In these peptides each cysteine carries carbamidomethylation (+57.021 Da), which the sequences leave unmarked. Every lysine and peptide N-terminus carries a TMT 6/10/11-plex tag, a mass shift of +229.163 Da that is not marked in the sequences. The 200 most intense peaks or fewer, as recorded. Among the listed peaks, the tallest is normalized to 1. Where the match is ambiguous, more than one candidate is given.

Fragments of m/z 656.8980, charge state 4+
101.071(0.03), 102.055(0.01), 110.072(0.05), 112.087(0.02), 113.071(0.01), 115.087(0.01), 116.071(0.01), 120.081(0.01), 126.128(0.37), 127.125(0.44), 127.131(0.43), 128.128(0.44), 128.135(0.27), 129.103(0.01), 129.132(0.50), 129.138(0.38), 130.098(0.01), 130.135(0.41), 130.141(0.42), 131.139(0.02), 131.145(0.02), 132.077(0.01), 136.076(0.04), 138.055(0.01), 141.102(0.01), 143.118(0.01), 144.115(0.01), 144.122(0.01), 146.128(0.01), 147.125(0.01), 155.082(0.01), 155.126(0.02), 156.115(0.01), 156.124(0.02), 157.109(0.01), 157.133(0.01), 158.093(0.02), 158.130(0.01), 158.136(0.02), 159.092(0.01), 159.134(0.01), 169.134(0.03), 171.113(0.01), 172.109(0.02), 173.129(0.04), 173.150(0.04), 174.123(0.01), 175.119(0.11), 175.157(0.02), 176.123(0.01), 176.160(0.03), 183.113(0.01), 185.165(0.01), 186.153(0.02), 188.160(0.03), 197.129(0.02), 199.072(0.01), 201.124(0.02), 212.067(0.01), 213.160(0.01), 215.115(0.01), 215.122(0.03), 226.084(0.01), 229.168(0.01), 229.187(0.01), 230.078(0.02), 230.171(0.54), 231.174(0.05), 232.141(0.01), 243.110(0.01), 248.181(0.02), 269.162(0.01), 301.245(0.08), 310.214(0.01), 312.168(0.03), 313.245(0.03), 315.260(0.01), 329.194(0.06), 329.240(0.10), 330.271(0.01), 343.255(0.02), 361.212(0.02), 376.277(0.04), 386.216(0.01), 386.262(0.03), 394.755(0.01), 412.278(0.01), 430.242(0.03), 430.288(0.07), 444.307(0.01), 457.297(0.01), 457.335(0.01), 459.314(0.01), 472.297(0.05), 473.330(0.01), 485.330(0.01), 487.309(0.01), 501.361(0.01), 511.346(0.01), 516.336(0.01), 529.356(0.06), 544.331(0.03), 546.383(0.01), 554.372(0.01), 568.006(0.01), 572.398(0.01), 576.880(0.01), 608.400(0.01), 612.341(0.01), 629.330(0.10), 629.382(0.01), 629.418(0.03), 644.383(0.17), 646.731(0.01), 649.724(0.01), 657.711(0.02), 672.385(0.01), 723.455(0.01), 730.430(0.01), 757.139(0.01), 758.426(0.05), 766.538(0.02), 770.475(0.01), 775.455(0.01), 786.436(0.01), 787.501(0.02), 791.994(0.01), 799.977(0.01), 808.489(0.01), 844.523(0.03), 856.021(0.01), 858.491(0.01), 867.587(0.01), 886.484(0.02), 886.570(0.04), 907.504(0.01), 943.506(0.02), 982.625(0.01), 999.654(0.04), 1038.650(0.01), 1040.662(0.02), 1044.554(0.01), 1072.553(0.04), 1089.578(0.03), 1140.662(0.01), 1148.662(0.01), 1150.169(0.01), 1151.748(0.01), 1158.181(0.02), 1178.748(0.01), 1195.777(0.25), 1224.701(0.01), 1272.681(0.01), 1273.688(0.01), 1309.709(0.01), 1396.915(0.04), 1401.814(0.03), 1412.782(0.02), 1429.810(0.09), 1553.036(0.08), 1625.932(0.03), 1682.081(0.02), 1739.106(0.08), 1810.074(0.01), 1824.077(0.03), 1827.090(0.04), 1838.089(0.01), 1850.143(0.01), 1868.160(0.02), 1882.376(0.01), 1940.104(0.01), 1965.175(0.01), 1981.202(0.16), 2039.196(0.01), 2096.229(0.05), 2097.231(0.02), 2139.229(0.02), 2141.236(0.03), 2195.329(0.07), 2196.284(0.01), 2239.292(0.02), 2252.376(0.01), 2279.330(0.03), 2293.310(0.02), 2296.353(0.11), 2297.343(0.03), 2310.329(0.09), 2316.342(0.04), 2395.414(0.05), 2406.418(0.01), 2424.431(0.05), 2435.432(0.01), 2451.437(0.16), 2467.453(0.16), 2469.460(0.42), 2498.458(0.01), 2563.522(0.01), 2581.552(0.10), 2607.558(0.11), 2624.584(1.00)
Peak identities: y1 = 175.119, y2 = 232.141, y3 = 329.194, y4 = 430.242, y5 = 787.501, y6 = 886.570, y7 = 999.654, y9 = 1195.777, y10 = 1553.036, y11 = 1682.081, y12 = 1739.106, y14 = 1981.202, y15 = 2096.229, b1 = 329.240, b2 = 430.288, b3 = 529.356, b4 = 644.383, b5 = 758.426, b6 = 886.484, b7 = 943.506, b8 = 1072.553, b9 = 1429.810, b11 = 1625.932, b13 = 1838.089, b14 = 2195.329, y1-H2O = 157.109, y1-NH3 = 158.093, y2-NH3 = 215.115, y3-NH3 = 312.168, y5-NH3 = 770.475, y7-NH3 = 982.625, y9-NH3 = 1178.748, y13-NH3 = 1850.143, b2-H2O = 412.278, b3-H2O = 511.346, b9-NH3 = 1412.782, a1 = 301.245, a3 = 501.361, a5 = 730.430, a6 = 858.491, a8 = 1044.554, a9 = 1401.814, prec = 2624.584, internal-PVL = 310.214, internal-GEK = 544.331, internal-QGEK = 672.385, internal-PVLVK = 766.538, internal-PVLVKT = 867.587, imm Q = 101.071, imm E = 102.055, imm R-NH3 = 112.087, cleaved tag = 230.171, reporter = 126.128, reporter = 127.125, reporter = 127.131, reporter = 128.128, reporter = 128.135, reporter = 129.132, reporter = 129.138, reporter = 130.135, reporter = 130.141, reporter = 131.139, reporter = 131.145, y1 isotope = 176.123, cleaved tag isotope = 231.174, y15 isotope = 2097.231
Candidate: VTVDNQGEKPVLVKTPGR
Confidence in the match: 0.99
Close rivals: none
Mods: only the fixed ones; Calculated monoisotopic mass: 2623.5630 Da; Share of listed intensity explained: 70%; Species: Homo sapiens; Residues whose order the peaks leave open: P10-V11

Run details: Species of origin: Homo sapiens. Recorded for this sample: strain: iPSC line with NKX2-1 GFP and SFTPC tdTomato reporters; material: iPSC-derived alveolar epithelial type 2 cells; genotype: doxycycline-inducible KRAS G12D in AAVS1; extract: whole proteome; tmt mix: doxycycline vs vehicle. The protease here was trypsin. The measurements were made on Q Exactive HF-X. Fragment peaks have been charge-reduced to 1+ wherever their charge could be determined.